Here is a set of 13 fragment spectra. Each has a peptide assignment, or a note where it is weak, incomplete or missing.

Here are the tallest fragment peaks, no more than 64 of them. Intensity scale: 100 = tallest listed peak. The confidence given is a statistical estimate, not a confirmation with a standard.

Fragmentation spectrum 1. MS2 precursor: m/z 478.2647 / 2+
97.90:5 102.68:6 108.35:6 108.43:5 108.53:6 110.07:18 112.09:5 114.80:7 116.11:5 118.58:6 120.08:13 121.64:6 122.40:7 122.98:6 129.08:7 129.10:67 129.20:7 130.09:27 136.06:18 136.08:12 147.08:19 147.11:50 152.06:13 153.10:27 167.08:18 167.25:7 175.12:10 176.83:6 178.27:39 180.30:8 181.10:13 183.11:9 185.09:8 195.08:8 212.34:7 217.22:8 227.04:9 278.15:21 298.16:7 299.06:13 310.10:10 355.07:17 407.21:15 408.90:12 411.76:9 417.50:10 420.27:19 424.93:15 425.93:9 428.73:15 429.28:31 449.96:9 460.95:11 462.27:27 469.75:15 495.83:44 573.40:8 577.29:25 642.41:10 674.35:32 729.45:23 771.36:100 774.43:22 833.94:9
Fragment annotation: 147.11 = y1 +K, 573.40 = y5, 129.10 = y1-H2O, 130.09 = y1-NH3, 642.41 = y6-H3PO4, 729.45 = y7-H3PO4, 429.28 = prec-H3PO4^2+, 469.75 = prec-NH3^2+
Sequences that fit: {"KSS(ph)LTLVK": "55%", "KS(ph)SLTLVK": "35%", "KSSLT(ph)LVK": "5%"}
The fragments leave the site open.
Precursor neutral mass: 954.515 Da

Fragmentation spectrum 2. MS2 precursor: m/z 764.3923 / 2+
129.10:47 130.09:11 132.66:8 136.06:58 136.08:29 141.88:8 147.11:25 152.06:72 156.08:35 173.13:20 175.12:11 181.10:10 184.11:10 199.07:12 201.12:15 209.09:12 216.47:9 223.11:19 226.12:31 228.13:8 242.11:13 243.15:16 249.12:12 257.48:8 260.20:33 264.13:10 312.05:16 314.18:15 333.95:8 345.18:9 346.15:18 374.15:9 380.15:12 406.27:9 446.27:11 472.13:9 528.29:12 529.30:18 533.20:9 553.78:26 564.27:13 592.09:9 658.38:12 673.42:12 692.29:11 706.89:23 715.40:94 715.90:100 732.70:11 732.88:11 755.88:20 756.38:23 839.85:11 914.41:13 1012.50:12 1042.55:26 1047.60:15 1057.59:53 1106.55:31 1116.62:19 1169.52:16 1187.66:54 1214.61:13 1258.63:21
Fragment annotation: 147.11 = y1 +K, 260.20 = y2 +L, 673.42 = y6, 1047.60 = y10, 1214.61 = y11 +S(ph), 243.15 = b2 +NK, 314.18 = b3 +A, 1169.52 = b11, 129.10 = y1-H2O, 130.09 = y1-NH3, 1116.62 = y11-H3PO4, 1187.66 = y12-H3PO4, 658.38 = y13-H3PO4^2+, 226.12 = b2-NH3, 715.40 = prec-H3PO4^2+, 755.88 = prec-NH3^2+, 715.90 = prec-H3PO4^2+ M+1, 756.38 = prec-NH3^2+ M+1
Sequences that fit: {"NKAS(ph)SSSLSLNVLK": "75%", "NKASSS(ph)SLSLNVLK": "10%", "NKASSSS(ph)LSLNVLK": "10%", "NKASS(ph)SSLSLNVLK": "5%"}
The fragments leave the site open.
Precursor neutral mass: 1526.770 Da

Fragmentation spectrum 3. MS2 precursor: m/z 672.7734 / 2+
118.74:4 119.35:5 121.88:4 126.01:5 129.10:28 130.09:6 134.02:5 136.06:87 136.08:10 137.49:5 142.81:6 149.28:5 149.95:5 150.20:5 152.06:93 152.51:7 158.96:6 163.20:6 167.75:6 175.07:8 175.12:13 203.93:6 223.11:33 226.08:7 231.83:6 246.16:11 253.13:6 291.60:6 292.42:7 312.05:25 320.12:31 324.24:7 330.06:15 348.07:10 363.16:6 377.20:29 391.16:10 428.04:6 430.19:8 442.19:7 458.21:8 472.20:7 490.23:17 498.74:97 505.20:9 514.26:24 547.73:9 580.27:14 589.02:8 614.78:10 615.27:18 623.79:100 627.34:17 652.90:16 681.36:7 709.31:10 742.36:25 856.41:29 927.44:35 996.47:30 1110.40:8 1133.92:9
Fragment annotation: 175.12 = y1 +R, 246.16 = y2 +A, 377.20 = y3 +M, 514.26 = y4 +H, 627.34 = y5 +L, 742.36 = y6 +D, 856.41 = y7 +N, 927.44 = y8 +A, 547.73 = y9^2+ +S(ph), 996.47 = y9-H3PO4, 498.74 = y9-H3PO4^2+, 580.27 = y10-H3PO4^2+, 320.12 = b3-H3PO4, 391.16 = b4-H3PO4, 505.20 = b5-H3PO4, 223.11 = a2, 623.79 = prec-H3PO4^2+, 136.08 = immonium Y
Sequences that fit: {"SYS(ph)ANDLHMAR": "99%"}
Elemental formula: C52H82N17O21PS
Bond coverage: 9 of 10
Precursor neutral mass: 1343.532 Da
Stretches of unproven order: S1-Y2

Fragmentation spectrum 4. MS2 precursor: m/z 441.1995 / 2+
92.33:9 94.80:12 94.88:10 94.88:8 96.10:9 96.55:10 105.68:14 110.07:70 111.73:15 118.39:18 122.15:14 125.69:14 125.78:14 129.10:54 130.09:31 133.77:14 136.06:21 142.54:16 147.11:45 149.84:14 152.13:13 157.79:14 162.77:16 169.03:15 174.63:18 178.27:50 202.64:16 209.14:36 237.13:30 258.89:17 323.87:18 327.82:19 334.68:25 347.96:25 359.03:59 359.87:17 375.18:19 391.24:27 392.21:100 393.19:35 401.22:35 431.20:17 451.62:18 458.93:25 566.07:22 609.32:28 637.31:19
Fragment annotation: 147.11 = y1 +K, 391.24 = y3 +PF, 237.13 = b2 +HV, 129.10 = y1-H2O, 130.09 = y1-NH3, 393.19 = b4-H3PO4, 637.31 = b6-H3PO4, 209.14 = a2, 392.21 = prec-H3PO4^2+, 110.07 = immonium H
Sequences that fit: {"HVSS(ph)PFK": "70%", "HVS(ph)SPFK": "30%"}
The fragments leave the site open.
Precursor neutral mass: 880.384 Da

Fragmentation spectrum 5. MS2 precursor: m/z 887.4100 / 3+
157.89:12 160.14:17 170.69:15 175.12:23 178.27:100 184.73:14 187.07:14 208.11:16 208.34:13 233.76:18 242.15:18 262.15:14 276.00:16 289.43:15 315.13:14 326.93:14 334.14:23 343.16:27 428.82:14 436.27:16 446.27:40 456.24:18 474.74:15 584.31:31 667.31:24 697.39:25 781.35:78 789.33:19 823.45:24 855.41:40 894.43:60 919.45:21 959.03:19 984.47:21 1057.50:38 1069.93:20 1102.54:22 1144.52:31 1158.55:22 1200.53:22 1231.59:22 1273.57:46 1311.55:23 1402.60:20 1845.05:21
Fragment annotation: 667.31 = y5, 781.35 = y6 +N, 894.43 = y7 +I, 1057.50 = y8 +Y, 1144.52 = y9 +S, 1273.57 = y10 +E, 855.41 = y14^2+, 242.15 = b2 +LQ, 584.31 = b5 +NDL, 697.39 = b6 +I, 343.16 = internal NDL, 456.24 = internal NDLI
Sequences that fit: {"LQNDLISS(ph)PPLEESYINNDQYK": "85%", "LQNDLIS(ph)SPPLEESYINNDQYK": "15%"}
The fragments leave the site open.
Elemental formula: C113H175N28O44P
Bond coverage: 10 of 21
Precursor neutral mass: 2659.208 Da
Stretches of unproven order: L1-Q2, N3-L5, S7-S8, P9-E12, N18-K22

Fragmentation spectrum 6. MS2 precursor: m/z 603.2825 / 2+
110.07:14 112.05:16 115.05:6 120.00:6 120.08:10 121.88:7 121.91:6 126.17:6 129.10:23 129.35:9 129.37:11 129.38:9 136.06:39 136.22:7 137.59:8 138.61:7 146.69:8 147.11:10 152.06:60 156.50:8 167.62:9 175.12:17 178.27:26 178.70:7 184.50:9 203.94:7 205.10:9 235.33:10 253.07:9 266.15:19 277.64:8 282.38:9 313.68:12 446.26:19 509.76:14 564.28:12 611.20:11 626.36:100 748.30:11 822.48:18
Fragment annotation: nothing assigned
Sequences that fit: no reliable match
Precursor neutral mass: 1204.550 Da

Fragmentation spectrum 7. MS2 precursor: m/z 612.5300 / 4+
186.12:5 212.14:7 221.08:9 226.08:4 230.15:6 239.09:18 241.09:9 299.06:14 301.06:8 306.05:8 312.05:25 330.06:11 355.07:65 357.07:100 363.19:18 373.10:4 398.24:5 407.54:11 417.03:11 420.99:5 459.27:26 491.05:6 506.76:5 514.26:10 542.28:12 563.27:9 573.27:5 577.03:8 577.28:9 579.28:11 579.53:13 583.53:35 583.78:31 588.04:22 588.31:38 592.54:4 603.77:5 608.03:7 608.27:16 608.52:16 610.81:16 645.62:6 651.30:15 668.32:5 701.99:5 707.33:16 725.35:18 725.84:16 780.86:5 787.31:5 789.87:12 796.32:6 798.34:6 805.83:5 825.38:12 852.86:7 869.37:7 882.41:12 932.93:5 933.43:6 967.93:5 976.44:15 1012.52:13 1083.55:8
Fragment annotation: 459.27 = y4, 588.31 = y5 +E, 363.19 = y6^2+ +H, 1012.52 = y9 +SSL, 506.76 = y9^2+, 1083.55 = y10 +A, 542.28 = y10^2+, 610.81 = y11^2+ +H, 407.54 = y11^3+, 668.32 = y12^2+ +D, 789.87 = y14^2+ +EN, 825.38 = y15^2+ +A, 882.41 = y16^2+ +N, 932.93 = y17^2+ +T, 976.44 = y18^2+ +S, 651.30 = y18^3+, 230.15 = b2 +KT, 798.34 = b7, 869.37 = b8 +A, 780.86 = y14-H2O^2+, 967.93 = y18-NH3^2+, 212.14 = b2-H2O, 398.24 = b4-H3PO4, 796.32 = b15-H2O^2+, 852.86 = b16-H2O^2+, 588.04 = prec-H3PO4^4+, 608.03 = prec-H2O^4+, 608.27 = prec-NH3^4+, 608.52 = prec-NH3^4+ M+1, 933.43 = y17^2+ M+1
Sequences that fit: {"KTS(ph)VSTNAENDHASSLHEGNLR": "70%", "KT(ph)SVSTNAENDHASSLHEGNLR": "15%", "KTSVS(ph)TNAENDHASSLHEGNLR": "10%"}
The fragments leave the site open.
Precursor neutral mass: 2446.091 Da

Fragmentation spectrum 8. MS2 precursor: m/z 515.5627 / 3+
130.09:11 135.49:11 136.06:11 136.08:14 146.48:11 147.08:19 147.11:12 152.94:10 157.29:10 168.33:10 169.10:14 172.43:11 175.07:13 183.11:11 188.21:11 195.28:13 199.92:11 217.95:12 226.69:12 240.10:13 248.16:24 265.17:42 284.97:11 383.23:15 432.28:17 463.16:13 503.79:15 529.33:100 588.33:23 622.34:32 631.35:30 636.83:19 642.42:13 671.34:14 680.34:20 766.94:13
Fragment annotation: 147.11 = y1 +K, 248.16 = y2 +T, 432.28 = y4 +AL, 529.33 = y5 +P, 265.17 = y5^2+, 642.42 = y6 +L, 175.07 = b2 +SS, 130.09 = y1-NH3, 503.79 = y10-H3PO4^2+, 636.83 = y12-H3PO4^2+, 680.34 = y13-H3PO4^2+, 147.08 = a2, 169.10 = internal PA, 383.23 = internal PALT
Sequences that fit: {"SSS(ph)VHS(ph)ASLPALTK": "60%", "SSS(ph)VHSAS(ph)LPALTK": "25%", "SSSVHS(ph)AS(ph)LPALTK": "5%"}
The fragments leave the site open.
Precursor neutral mass: 1543.666 Da

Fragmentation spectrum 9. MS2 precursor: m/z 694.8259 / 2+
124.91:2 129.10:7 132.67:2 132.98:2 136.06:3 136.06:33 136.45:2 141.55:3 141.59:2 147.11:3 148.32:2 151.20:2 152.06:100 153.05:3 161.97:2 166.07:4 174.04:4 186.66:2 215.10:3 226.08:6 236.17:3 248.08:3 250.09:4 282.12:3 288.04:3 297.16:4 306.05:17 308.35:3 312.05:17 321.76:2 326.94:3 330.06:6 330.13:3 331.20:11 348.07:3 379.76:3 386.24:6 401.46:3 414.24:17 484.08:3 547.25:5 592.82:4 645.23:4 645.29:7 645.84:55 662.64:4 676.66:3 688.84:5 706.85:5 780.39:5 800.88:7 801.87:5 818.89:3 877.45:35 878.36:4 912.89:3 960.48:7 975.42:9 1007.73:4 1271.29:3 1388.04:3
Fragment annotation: nothing assigned
Sequences that fit: no reliable match
Precursor neutral mass: 1387.637 Da

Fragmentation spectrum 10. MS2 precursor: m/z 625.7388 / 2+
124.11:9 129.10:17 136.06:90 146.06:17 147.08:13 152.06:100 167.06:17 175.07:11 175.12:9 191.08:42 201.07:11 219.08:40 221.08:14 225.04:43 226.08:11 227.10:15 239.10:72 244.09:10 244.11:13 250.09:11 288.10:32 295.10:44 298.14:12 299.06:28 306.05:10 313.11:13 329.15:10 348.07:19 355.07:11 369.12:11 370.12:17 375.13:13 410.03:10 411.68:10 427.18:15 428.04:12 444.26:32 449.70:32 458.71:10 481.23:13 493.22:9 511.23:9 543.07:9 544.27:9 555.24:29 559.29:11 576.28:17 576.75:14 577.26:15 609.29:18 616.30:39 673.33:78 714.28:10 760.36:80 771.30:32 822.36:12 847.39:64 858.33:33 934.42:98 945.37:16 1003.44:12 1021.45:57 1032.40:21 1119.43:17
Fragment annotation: 175.12 = y1 +R, 714.28 = y6, 771.30 = y7 +G, 858.33 = y8 +S, 945.37 = y9 +S, 1032.40 = y10 +S, 1119.43 = y11 +S, 219.08 = b2 +MS, 444.26 = y4-H3PO4, 559.29 = y5-H3PO4, 616.30 = y6-H3PO4, 673.33 = y7-H3PO4, 760.36 = y8-H3PO4, 847.39 = y9-H3PO4, 934.42 = y10-H3PO4, 1021.45 = y11-H3PO4, 511.23 = y11-H3PO4^2+, 201.07 = b2-H2O, 288.10 = b3-H2O, 375.13 = b4-H2O, 191.08 = a2, 576.75 = prec-H3PO4^2+, 147.08 = internal SS-CO, 175.07 = internal SS, 577.26 = prec-H3PO4^2+ M+1
Sequences that fit: {"MSSSSGGDS(ph)ISR": "50%", "MSSSSGGDSIS(ph)R": "45%"}
The fragments leave the site open.
Precursor neutral mass: 1249.463 Da

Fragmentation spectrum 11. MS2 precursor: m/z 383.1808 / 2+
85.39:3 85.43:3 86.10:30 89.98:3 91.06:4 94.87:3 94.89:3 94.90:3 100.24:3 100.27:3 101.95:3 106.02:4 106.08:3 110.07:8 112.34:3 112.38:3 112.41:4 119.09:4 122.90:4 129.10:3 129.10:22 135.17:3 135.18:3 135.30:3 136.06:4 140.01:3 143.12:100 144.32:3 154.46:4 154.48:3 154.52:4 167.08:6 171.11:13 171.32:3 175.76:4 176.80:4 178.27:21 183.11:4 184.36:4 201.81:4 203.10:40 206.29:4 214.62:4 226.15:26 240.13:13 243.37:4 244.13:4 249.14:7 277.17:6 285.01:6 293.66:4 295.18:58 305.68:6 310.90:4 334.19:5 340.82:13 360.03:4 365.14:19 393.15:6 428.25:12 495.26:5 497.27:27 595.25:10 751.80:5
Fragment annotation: 203.10 = y2 +SP, 428.25 = y4 +KP, 595.25 = y5 +S(ph), 171.11 = b2 +GI, 497.27 = y5-H3PO4, 249.14 = y5-H3PO4^2+, 305.68 = y6-H3PO4^2+, 240.13 = b3-H3PO4, 143.12 = a2, 334.19 = prec-H3PO4^2+, 226.15 = internal KP, 393.15 = internal S(ph)KP, 86.10 = immonium L/I
Sequences that fit: {"GIS(ph)KPSP": "85%", "GISKPS(ph)P": "15%"}
The fragments leave the site open.
Elemental formula: C30H53N8O13P
Bond coverage: 3 of 6
Precursor neutral mass: 764.347 Da
Stretches of unproven order: G1-I2, K4-P5, S6-P7

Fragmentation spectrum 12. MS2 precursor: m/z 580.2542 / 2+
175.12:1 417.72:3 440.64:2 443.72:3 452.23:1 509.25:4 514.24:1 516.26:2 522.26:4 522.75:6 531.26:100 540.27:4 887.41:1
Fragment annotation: 175.12 = y1 +R, 531.26 = y4 +NNQ, 417.72 = y6^2+ +FR, 514.24 = y4-NH3, 452.23 = y7-H3PO4^2+, 887.41 = b8-H3PO4
Sequences that fit: {"TGS(ph)FRNNQR": "95%", "T(ph)GSFRNNQR": "5%"}
The fragments leave the site open.
Elemental formula: C43H71N18O18P
Bond coverage: 3 of 8
Precursor neutral mass: 1158.494 Da
Stretches of unproven order: T1-S3, F4-R5, N6-Q8

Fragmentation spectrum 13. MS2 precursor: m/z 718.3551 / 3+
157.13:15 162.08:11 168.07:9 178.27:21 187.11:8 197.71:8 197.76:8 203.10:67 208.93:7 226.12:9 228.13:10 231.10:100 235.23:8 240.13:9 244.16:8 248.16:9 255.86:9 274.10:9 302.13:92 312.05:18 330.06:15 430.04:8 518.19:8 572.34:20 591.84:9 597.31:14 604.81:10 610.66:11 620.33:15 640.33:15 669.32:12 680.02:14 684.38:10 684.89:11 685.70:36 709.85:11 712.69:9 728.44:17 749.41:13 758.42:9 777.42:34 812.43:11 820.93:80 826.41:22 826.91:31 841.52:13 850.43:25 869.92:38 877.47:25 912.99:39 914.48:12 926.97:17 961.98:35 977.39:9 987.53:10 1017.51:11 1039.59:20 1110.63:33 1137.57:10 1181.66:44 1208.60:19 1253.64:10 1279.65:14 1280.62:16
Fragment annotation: 248.16 = y2 +TK, 572.34 = y5 +PNL, 728.44 = y6 +R, 841.52 = y7 +I, 1137.57 = y9 +ES(ph), 1208.60 = y10 +A, 604.81 = y10^2+, 1279.65 = y11 +A, 640.33 = y11^2+, 826.41 = y15^2+, 869.92 = y16^2+ +S, 961.98 = y18^2+ +AL, 231.10 = b2 +TE, 302.13 = b3 +A, 1039.59 = y9-H3PO4, 1110.63 = y10-H3PO4, 1181.66 = y11-H3PO4, 684.38 = y13-H3PO4^2+, 777.42 = y15-H3PO4^2+, 820.93 = y16-H3PO4^2+, 877.47 = y17-H3PO4^2+, 912.99 = y18-H3PO4^2+, 1017.51 = y19-H2O^2+, 203.10 = a2, 685.70 = prec-H3PO4^3+, 712.69 = prec-NH3^3+, 187.11 = internal SV, 228.13 = internal NL, 274.10 = internal SGE, 684.89 = y13-H3PO4^2+ M+1, 826.91 = y15^2+ M+1
Sequences that fit: {"TEALSGESVAAES(ph)IRPNLTK": "99%"}
Elemental formula: C87H150N25O36P
Bond coverage: 11 of 19
Precursor neutral mass: 2152.043 Da
Stretches of unproven order: T1-E2, G6-V9, E12-S13, P16-L18, T19-K20

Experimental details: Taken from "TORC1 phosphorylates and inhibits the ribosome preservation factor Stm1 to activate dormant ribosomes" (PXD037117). Species listed for the study: Saccharomyces cerevisiae and Homo sapiens. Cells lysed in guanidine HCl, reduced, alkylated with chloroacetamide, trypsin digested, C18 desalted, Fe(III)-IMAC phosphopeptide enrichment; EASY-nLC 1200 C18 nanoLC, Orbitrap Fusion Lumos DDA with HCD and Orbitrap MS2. The peptides were measured on Orbitrap Fusion Lumos.